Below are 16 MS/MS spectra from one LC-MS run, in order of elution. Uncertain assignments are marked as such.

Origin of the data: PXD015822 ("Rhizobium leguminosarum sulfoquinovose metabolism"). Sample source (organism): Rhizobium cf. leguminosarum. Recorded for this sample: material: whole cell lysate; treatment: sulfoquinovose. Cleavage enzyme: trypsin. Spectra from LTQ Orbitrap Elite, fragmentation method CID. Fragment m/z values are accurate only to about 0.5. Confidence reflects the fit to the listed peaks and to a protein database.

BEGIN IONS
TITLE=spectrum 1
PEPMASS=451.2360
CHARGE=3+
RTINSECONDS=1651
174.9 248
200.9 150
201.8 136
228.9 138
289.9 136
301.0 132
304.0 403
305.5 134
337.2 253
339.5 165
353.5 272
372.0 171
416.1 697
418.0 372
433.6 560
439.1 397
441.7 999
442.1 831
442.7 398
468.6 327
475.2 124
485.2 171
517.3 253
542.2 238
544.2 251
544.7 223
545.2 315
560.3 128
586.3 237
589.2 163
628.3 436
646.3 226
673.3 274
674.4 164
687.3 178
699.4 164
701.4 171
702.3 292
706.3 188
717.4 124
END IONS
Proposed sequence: LHGDSPVETGALR, strong, 90%
Intensity explained: 28% | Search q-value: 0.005 | Order taken from the database: L1-P6, G10-L12
Fragment assignments:
ion	m/z
y1	174.9
b6^2	304.0
b7^2	353.5
y4	416.1
b8^2	418.0
b9^2	468.6
y5	517.3
b12^2 or b6-H2O	589.2
y6	646.3
b7	706.3

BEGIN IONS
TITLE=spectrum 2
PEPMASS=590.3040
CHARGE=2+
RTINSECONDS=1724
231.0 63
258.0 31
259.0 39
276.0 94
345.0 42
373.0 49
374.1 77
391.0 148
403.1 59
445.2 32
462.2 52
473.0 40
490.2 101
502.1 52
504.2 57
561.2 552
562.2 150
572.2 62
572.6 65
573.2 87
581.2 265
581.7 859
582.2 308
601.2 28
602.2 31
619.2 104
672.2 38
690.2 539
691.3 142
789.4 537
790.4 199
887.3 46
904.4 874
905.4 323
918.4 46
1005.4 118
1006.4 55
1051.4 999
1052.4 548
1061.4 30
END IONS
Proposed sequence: KFDVEGTVER, very strong, 99%
Intensity explained: 83% | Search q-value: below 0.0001 | Protein match: Large ribosomal subunit protein uL2 (rplB, B5ZYT8) | Location: 71-80 | Order taken from the database: V8-E9
Fragment assignments:
ion	m/z
b2-H2O	258.0
b2-NH3	259.0
b2	276.0
b3-H2O	373.0
b3-NH3	374.1
b3	391.0
y3	403.1
a4	462.2
b4-NH3	473.0
b4	490.2
y4	504.2
y5	561.2
y5 13C	562.2
parent-H2O^2	581.2
parent-NH3^2	582.2
b5-H2O	601.2
b5-NH3	602.2
b5	619.2
y6-H2O	672.2
y6	690.2
y6 13C	691.3
y7	789.4
y7 13C	790.4
y8-NH3	887.3
y8	904.4
y8 13C	905.4
b9	1005.4
b9 13C	1006.4
y9	1051.4
y9 13C	1052.4

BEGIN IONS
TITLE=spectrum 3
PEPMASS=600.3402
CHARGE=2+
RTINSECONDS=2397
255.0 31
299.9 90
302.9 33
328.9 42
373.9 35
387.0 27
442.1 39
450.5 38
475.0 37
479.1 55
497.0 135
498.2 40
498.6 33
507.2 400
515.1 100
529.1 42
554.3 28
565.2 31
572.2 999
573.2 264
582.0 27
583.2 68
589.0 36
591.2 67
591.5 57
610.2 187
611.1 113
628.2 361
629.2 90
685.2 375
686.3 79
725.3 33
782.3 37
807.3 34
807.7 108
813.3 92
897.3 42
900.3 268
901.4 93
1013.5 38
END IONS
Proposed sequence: SVISQIPTAQR, very strong, 99%
Intensity explained: 83% | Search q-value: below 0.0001 | Order taken from the database: S1-V2, Q10-R11
Fragment assignments:
ion	m/z
b3	299.9
y2	302.9
y3	373.9
b4	387.0
y8^2	450.5
y4	475.0
b5-H2O	497.0
y9^2	507.2
b5	515.1
y5-H2O	554.3
y5	572.2
y5 13C	573.2
parent-H2O^2	591.2
b6-H2O	610.2
b6	628.2
b6 13C	629.2
y6	685.2
y6 13C	686.3
b7	725.3
y7	813.3
b9	897.3
y8	900.3
y8 13C	901.4
y9	1013.5

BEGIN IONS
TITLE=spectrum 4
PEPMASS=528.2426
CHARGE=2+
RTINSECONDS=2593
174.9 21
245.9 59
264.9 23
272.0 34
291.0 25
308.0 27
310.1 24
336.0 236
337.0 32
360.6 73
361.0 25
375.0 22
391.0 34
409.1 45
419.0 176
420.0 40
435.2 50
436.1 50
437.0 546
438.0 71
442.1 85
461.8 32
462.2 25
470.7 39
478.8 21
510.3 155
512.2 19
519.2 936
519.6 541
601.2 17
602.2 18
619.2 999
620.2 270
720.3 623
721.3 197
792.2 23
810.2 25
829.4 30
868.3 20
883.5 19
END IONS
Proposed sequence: DGYTPFEAR, very strong, 99%
Intensity explained: 79% | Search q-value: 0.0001 | Order taken from the database: P5-F6
Fragment assignments:
ion	m/z
y1	174.9
y2	245.9
a3	308.0
y5^2	310.1
b3	336.0
y6^2	360.6
y3	375.0
a4	409.1
b4-H2O	419.0
b4	437.0
b4 13C	438.0
y7^2	442.1
y8^2	470.7
parent-H2O^2	519.2
y5-H2O	601.2
y5-NH3	602.2
y5	619.2
y5 13C	620.2
y6	720.3
y6 13C	721.3
b7-H2O	792.2
b7	810.2

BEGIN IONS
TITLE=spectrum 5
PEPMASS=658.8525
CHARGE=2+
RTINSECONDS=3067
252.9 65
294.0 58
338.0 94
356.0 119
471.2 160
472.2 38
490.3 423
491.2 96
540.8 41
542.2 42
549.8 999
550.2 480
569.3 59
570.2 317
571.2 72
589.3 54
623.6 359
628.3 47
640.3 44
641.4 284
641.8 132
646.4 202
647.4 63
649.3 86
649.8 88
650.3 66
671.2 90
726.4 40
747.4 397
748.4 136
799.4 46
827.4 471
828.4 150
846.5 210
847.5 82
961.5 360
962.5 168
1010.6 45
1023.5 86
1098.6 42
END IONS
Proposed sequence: AFHDVTGVPVFK, very strong, 99%
Intensity explained: 80% | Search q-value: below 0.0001 | Order taken from the database: P9-V10, F11-K12
Fragment assignments:
ion	m/z
y2	294.0
b3-H2O	338.0
b3	356.0
b4	471.2
y4	490.3
y4 13C	491.2
y10-H2O^2	540.8
a5	542.2
y10^2	549.8
b5	570.2
b5 13C	571.2
y5	589.3
y11^2	623.6
y6-H2O	628.3
y6	646.4
y6 13C	647.4
parent-H2O^2	649.8
b6	671.2
y7	747.4
y7 13C	748.4
a8	799.4
b8	827.4
b8 13C	828.4
y8	846.5
y8 13C	847.5
y9	961.5
y9 13C	962.5
b10	1023.5
y10	1098.6

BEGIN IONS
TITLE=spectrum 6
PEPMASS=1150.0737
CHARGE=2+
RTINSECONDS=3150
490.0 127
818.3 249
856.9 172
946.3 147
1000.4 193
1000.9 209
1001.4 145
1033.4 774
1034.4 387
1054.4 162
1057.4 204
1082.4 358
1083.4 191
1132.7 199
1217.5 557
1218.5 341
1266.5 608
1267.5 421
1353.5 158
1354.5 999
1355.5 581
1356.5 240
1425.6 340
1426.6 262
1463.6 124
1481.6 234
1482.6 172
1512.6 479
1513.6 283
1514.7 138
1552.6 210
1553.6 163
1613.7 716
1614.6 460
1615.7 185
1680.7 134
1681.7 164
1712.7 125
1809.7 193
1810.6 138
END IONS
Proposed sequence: GEISAEVTSAHALSQAQETELK, very strong, 99%
Intensity explained: 91% | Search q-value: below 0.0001 | Order taken from the database: G1-E2, S4-E6, A12-L13, T19-K22
Fragment assignments:
ion	m/z
y4	490.0
y7	818.3
y16^2	856.9
y8	946.3
y19^2	1000.9
y9	1033.4
y9 13C	1034.4
a11	1054.4
y20^2	1057.4
b11	1082.4
b11 13C	1083.4
y11	1217.5
y11 13C	1218.5
b13	1266.5
b13 13C	1267.5
b14	1353.5
y12	1354.5
y12 13C	1355.5
y13	1425.6
y13 13C	1426.6
b15-H2O	1463.6
b15	1481.6
b15 13C	1482.6
y14	1512.6
y14 13C	1513.6
b16	1552.6
b16 13C	1553.6
y15	1613.7
y15 13C	1614.6
b17	1680.7
b17 13C	1681.7
y16	1712.7
b18	1809.7
b18 13C	1810.6

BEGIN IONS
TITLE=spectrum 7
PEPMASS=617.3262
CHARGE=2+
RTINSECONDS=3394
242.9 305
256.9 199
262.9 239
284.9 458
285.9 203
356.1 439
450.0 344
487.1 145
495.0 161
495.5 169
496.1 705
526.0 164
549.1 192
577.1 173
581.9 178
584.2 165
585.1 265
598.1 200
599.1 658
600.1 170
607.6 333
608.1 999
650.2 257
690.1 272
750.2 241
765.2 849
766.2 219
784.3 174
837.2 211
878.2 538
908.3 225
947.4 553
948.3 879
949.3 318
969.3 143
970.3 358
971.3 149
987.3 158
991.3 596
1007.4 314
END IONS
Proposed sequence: IELLDTVQM[+15.9949]R, very strong, 99%
Intensity explained: 43% | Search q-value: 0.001 | Order taken from the database: I1-E2, Q8-R10
Fragment assignments:
ion	m/z
b2	242.9
b3	356.1
y3	450.0
y8-H2O^2	487.1
y8^2	496.1
y4	549.1
b5	584.2
parent-H2O^2	608.1
y5	650.2
y6	765.2
b7	784.3
y7	878.2
y8	991.3

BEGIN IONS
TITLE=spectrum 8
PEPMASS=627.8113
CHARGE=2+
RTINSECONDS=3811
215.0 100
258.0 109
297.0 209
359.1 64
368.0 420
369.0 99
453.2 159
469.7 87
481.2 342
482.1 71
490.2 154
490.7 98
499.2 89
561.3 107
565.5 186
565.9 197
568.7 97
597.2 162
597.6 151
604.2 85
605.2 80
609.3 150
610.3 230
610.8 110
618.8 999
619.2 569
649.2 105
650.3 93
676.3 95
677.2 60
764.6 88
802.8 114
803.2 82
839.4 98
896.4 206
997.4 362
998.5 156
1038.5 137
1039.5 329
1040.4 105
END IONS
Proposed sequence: WATGYDFPAVK, very strong, 99%
Intensity explained: 32% | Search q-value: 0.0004 | Order taken from the database: W1-A2, F7-K11
Fragment assignments:
ion	m/z
b2	258.0
b3	359.1
y9^2	499.2
y5	561.3
parent-H2O^2	618.8
y6	676.3
y7	839.4
y8	896.4
y9	997.4
y9 13C	998.5

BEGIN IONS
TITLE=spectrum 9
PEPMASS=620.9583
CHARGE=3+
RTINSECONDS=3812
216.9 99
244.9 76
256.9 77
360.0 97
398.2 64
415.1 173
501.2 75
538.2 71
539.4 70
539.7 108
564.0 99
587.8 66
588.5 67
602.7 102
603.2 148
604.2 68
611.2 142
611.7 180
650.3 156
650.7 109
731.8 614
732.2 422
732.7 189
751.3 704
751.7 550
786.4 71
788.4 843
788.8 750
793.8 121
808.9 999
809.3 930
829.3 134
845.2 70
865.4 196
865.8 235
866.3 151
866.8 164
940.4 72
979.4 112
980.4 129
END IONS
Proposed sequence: MLDPMVVGEEHYDVAR, strong, 90%
Intensity explained: 25% | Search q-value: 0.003 | Order taken from the database: P4-V6, G8-R16
Fragment assignments:
ion	m/z
b2	244.9
b3	360.0
y9^2	538.2
y14^3	539.7
y10^2	587.8
y13^2	751.3
b7	786.4
y14^2	809.3
y15^2	865.8

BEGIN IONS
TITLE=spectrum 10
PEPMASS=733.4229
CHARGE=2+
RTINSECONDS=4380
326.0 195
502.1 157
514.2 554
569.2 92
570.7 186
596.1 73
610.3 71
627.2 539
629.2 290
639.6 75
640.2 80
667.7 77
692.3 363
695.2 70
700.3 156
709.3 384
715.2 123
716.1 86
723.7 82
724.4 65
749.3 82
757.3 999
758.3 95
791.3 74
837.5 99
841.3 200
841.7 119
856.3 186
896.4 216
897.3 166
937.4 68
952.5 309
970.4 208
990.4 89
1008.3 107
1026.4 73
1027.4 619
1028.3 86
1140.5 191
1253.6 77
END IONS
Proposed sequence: VILIGNVGADPEIR, very strong, 99%
Intensity explained: 74% | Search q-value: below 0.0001 | Order taken from the database: V1-I2, P11-R14
Fragment assignments:
ion	m/z
b3	326.0
y4	514.2
y11^2	570.7
b6	610.3
y12^2	627.2
y5	629.2
b7-NH3	692.3
y6	700.3
b7	709.3
parent-H2O^2	724.4
b8-NH3	749.3
y7	757.3
y7 13C	758.3
b9	837.5
y8	856.3
b10	952.5
y9	970.4
y10	1027.4
y10 13C	1028.3
y11	1140.5
y12	1253.6

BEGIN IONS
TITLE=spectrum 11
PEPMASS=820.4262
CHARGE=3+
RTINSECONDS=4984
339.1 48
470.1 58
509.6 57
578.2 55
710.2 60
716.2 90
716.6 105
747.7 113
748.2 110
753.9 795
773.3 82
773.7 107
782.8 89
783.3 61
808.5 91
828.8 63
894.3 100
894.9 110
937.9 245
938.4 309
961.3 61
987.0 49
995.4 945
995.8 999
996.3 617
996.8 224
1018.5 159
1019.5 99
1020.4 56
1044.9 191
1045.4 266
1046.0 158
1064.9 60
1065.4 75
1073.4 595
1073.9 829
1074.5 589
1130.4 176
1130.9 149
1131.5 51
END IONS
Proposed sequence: LSIGVDSNQNYLHPGSVLTSMVK, strong, 90%
Intensity explained: 46% | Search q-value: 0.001 | Order taken from the database: N8-Q9, Y11-L12, P14-K23
Fragment assignments:
ion	m/z
b5	470.1
y11^2	578.2
y13^2	716.6
y21^3	753.9
y14^2	773.7
y22^3	782.8
y16^2	894.9
y17^2	938.4
y18^2	995.8
y10	1018.5
y10 13C	1019.5
y19^2	1045.4
y20^2	1073.9
y21^2	1130.4

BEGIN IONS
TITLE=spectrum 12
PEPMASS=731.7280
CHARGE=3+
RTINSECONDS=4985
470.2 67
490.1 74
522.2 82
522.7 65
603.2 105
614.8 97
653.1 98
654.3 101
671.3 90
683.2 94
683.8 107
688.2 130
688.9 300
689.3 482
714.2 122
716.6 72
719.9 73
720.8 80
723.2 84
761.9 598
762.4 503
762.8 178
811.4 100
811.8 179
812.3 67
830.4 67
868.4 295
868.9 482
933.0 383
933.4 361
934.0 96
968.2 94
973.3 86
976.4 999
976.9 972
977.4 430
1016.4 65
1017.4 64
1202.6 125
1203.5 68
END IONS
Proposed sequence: GAISENVFFNASVKPLPGFAK, strong, 90%
Intensity explained: 44% | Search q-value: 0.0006 | Order taken from the database: G1-A2, N10-A11, S12-K21
Fragment assignments:
ion	m/z
y10^2	522.2
y12^2	614.8
b7-NH3	654.3
b7	671.3
y13^2	688.9
y19^3	689.3
y14^2	761.9
y15^2	811.8
y16^2	868.9
y17^2	933.0
y18^2	976.4

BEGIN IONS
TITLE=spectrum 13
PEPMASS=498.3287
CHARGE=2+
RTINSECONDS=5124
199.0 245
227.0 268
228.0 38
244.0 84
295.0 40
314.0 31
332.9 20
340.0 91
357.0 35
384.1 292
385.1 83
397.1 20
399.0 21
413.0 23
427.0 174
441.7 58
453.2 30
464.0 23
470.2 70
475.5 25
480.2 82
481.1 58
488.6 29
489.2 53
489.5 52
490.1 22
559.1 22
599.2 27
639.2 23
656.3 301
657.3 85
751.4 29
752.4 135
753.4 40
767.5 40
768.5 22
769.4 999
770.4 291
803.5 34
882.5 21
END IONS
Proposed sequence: LLIGELLPK, very strong, 99%
Intensity explained: 71% | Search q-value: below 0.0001 | Order taken from the database: P8-K9
Fragment assignments:
ion	m/z
a2	199.0
b2	227.0
y2	244.0
b3 or y3-NH3	340.0
y3	357.0
b4	397.1
y8^2	441.7
y4-NH3	453.2
y4	470.2
parent-H2O^2	489.2
y5	599.2
y6	656.3
y6 13C	657.3
y7-H2O	751.4
b7	752.4
b7 13C	753.4
y7	769.4
y7 13C	770.4
y8	882.5

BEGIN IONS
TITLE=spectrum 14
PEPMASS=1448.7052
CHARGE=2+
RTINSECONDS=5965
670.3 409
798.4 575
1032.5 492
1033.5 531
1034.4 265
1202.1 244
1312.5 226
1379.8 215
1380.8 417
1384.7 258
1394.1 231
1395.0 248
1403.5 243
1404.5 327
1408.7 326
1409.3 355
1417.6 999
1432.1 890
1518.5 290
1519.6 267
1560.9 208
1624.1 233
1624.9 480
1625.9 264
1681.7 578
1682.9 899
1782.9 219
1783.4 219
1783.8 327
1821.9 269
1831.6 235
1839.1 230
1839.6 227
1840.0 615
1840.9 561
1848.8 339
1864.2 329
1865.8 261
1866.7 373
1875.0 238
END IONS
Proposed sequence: M[+15.9949]AQMNQQPLGTGPFTFVAYQPDAVIR, weak, 55% or MAQM[+15.9949]NQQPLGTGPFTFVAYQPDAVIR, very weak, 5% or something unlisted, weak, 40%
Localization is not certain.
Fragment assignments, taking the likeliest candidate:
ion	m/z
y6	670.3
y7	798.4
y9	1032.5
y12	1379.8
y17-NH3	1821.9
y17	1839.1

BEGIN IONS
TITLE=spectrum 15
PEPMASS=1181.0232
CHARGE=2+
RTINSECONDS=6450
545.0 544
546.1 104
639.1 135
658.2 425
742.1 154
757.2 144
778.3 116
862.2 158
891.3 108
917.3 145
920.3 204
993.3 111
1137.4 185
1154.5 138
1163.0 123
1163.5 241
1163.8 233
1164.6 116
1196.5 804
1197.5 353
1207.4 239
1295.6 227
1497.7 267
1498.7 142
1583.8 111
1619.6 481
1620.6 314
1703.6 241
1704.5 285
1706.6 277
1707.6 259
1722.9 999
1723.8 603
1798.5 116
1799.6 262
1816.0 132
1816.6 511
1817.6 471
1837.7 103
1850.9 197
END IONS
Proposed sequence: NFDFMSPWEGTEYVLPGDEK, strong, 90%
Intensity explained: 49% | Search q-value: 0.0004 | Order taken from the database: N1-D3, P7-E9, G10-E12, P16-K20
Fragment assignments:
ion	m/z
y5	545.0
y5 13C	546.1
y6	658.2
b6	742.1
y7	757.2
y8	920.3
y17^2	993.3
b9	1154.5
y11	1207.4
y14	1619.6
y14 13C	1620.6
b14	1703.6
b14 13C	1704.5
y15	1706.6
y15 13C	1707.6
b15-NH3	1799.6
b15	1816.6
b15 13C	1817.6
y16	1837.7

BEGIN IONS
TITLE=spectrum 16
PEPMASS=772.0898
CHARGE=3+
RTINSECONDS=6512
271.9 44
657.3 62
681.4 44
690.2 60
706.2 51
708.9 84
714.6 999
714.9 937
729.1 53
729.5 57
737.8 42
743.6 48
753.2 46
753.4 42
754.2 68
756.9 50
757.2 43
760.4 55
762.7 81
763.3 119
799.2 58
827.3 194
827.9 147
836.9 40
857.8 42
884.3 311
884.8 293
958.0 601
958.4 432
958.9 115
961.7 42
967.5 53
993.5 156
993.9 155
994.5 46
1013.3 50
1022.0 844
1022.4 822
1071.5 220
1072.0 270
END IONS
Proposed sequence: TAVGAFNGAFATVLAHELGAAVVK, strong, 90%
Intensity explained: 45% | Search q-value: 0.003 | Order taken from the database: T1-A2, F10-K24
Fragment assignments:
ion	m/z
y22-H2O^3	708.9
y22^3	714.9
y15^2	763.3
y16^2	799.2
y17^2	827.3
y18^2	884.3
y19^2	958.0
y20^2	993.5
y21^2	1022.0
y22^2	1072.0